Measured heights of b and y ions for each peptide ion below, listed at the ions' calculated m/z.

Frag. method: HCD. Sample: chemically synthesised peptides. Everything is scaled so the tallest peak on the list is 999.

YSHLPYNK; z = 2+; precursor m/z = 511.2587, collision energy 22
147.113 82 y1
251.103 60 b2
261.156 54 y2
386.211 999 y6²⁺
388.162 235 b3
424.219 20 y3
429.727 255 y7²⁺
438.206 9 b7²⁺
501.246 348 b4
521.272 507 y4
598.298 11 b5
634.356 188 y5
761.362 37 b6
771.415 90 y6
858.447 23 y7
875.405 60 b7

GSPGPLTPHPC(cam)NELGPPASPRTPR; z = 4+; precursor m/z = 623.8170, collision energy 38
145.061 75 b2
175.119 158 y1
242.114 24 b3
272.172 102 y2
299.135 48 b4
313.690 31 y5²⁺
373.219 63 y3
396.188 18 b5
441.251 66 y8²⁺
489.778 170 y9²⁺
509.272 19 b6
518.288 331 y10²⁺
550.279 86 y15³⁺
574.830 268 y11²⁺
595.965 64 y16³⁺
626.373 31 y5
639.352 102 y12²⁺
696.373 249 y13²⁺
732.044 22 y20³⁺
776.388 202 y14²⁺
784.442 19 y7
824.915 999 y15²⁺
881.495 33 y8
893.444 93 y16²⁺
941.971 278 y17²⁺
978.548 40 y9
992.495 54 y18²⁺
1035.569 47 y10
1148.653 22 y11

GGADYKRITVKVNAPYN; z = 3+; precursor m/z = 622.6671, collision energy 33
115.050 74 b2
133.061 999 y1
186.087 151 b3
296.124 266 y2
301.114 136 b4
374.690 51 b7²⁺
393.177 439 y3
431.233 26 b8²⁺
464.214 50 y4
481.756 39 b9²⁺
531.291 177 b10²⁺
595.338 162 b11²⁺
637.864 21 y11²⁺
644.872 179 b12²⁺
701.894 193 b13²⁺
701.912 193 y12²⁺
737.412 742 b14²⁺
748.374 37 b7
783.444 95 y13²⁺
785.939 112 b15²⁺
805.420 24 y7
840.957 73 y14²⁺
861.458 29 b8
867.470 192 b16²⁺
876.476 53 y15²⁺
962.505 27 b9
1061.574 91 b10
1189.669 27 b11
1288.737 34 b12
1402.780 7 b13
1473.817 9 b14

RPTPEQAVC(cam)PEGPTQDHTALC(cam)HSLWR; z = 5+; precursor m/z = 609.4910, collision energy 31
175.119 116 y1
226.634 11 b4²⁺
254.161 217 b2
291.156 49 b5²⁺
349.690 61 y5²⁺
355.185 271 b6²⁺
361.198 51 y2
390.704 544 b7²⁺
429.706 54 y6²⁺
440.238 147 b8²⁺
474.282 73 y3
486.248 24 y7²⁺
520.253 59 b9²⁺
521.766 40 y8²⁺
561.314 203 y4
572.290 79 y9²⁺
574.611 91 y14³⁺
581.304 330 b5
593.618 240 y15³⁺
636.632 55 y16³⁺
640.819 118 y10²⁺
668.983 999 y17³⁺
698.373 165 y5
709.363 402 b6
722.327 398 y18³⁺
762.362 73 y12²⁺
780.400 968 b7
812.886 55 y13²⁺
858.404 148 y6
861.412 188 y14²⁺
879.468 490 b8
889.923 498 y15²⁺
954.445 167 y16²⁺
971.488 92 y7
1002.971 143 y17²⁺
1039.499 60 b9
1042.525 107 y8
1143.573 77 y9
1280.632 34 y10
1395.640 16 y24²⁺
1395.659 16 y11

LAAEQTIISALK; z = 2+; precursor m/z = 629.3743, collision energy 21
147.113 460 y1
185.128 999 b2
256.166 408 b3
260.197 136 y2
385.208 374 b4
418.266 336 y4
437.274 95 y8²⁺
501.795 179 y9²⁺
513.267 245 b5
531.350 348 y5
537.314 540 y10²⁺
572.832 316 y11²⁺
614.314 173 b6
644.434 175 y6
745.482 472 y7
840.483 137 b8
873.540 556 y8
1002.583 352 y9
1073.620 812 y10
1144.657 123 y11

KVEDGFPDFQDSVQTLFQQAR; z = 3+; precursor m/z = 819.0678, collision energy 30
175.119 205 y1
246.156 125 y2
357.213 64 b3
374.215 226 y3
444.709 32 b8²⁺
472.240 98 b4
496.270 47 y8²⁺
502.273 402 y4
529.262 44 b5
582.272 31 b10²⁺
639.786 34 b11²⁺
649.342 999 y5
676.330 747 b6
683.302 83 b12²⁺
762.426 468 y6
773.383 33 b7
847.389 40 b15²⁺
863.473 769 y7
888.410 277 b8
890.437 91 y15²⁺
991.532 940 y8
1035.478 182 b9
1090.600 149 y9
1163.537 104 b10
1177.632 98 y10
1278.564 90 b11
1292.659 114 y11
1365.596 71 b12
1464.664 77 b13

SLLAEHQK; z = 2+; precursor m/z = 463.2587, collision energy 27
147.113 37 y1
201.123 577 b2
275.171 77 y2
306.659 20 y5²⁺
314.207 113 b3
363.201 506 y6²⁺
385.245 73 b4
412.230 134 y3
419.743 102 y7²⁺
514.287 22 b5
541.273 172 y4
612.310 698 y5
651.346 20 b6
725.394 999 y6
779.405 31 b7
838.478 10 y7

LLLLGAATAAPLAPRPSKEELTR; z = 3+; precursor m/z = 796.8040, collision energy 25
227.175 237 b2
340.259 367 b3
453.344 108 b4
510.365 51 b5
581.402 100 b6
606.838 35 y10²⁺
652.439 85 b7
747.425 235 y13²⁺
753.487 58 b8
782.944 290 y14²⁺
818.462 292 y15²⁺
824.524 34 b9
868.986 530 y16²⁺
904.505 491 y17²⁺
940.023 229 y18²⁺
959.516 43 y8
968.534 999 y19²⁺
1025.076 396 y20²⁺
1081.618 122 y21²⁺

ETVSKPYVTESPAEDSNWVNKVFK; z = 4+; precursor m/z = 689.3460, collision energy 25
147.113 47 y1
197.128 7 y3²⁺
231.098 194 b2
294.181 60 y2
330.166 10 b3
393.250 23 y3
417.198 11 b4
452.742 11 b8²⁺
503.266 18 b9²⁺
511.928 416 y13³⁺
517.793 9 y8²⁺
521.345 8 y4
540.939 200 y14³⁺
545.293 13 b5
561.309 44 y9²⁺
567.787 20 b10²⁺
611.304 19 b11²⁺
617.635 88 y16³⁺
618.822 45 y10²⁺
635.388 30 y5
683.344 165 y11²⁺
718.862 93 y12²⁺
734.456 30 y6
737.364 68 y19³⁺
767.388 999 y13²⁺
780.062 46 y20³⁺
805.409 49 b7
809.073 138 y21³⁺
810.904 639 y14²⁺
842.095 151 y22³⁺
875.426 257 y15²⁺
875.778 18 y23³⁺
904.477 54 b8
920.535 16 y7
925.950 372 y16²⁺
975.484 29 y17²⁺
1105.542 71 y19²⁺
1121.610 17 y9
1365.680 11 y11

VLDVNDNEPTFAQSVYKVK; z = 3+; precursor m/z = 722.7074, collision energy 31
147.113 287 y1
213.160 787 b2
246.181 176 y2
328.187 999 b3
374.276 179 y3
427.255 61 b4
461.771 32 y8²⁺
535.306 42 y9²⁺
537.340 284 y4
585.830 38 y10²⁺
634.356 435 y11²⁺
636.408 114 y5
656.325 31 b6
698.877 45 y12²⁺
755.899 141 y13²⁺
770.368 38 b7
813.412 212 y14²⁺
851.499 195 y7
870.434 356 y15²⁺
899.411 88 b8
919.968 158 y16²⁺
922.536 292 y8
977.481 430 y17²⁺
1034.023 74 y18²⁺
1069.604 155 y9
1170.652 60 y10
1267.704 812 y11
1396.747 71 y12
1510.790 57 y13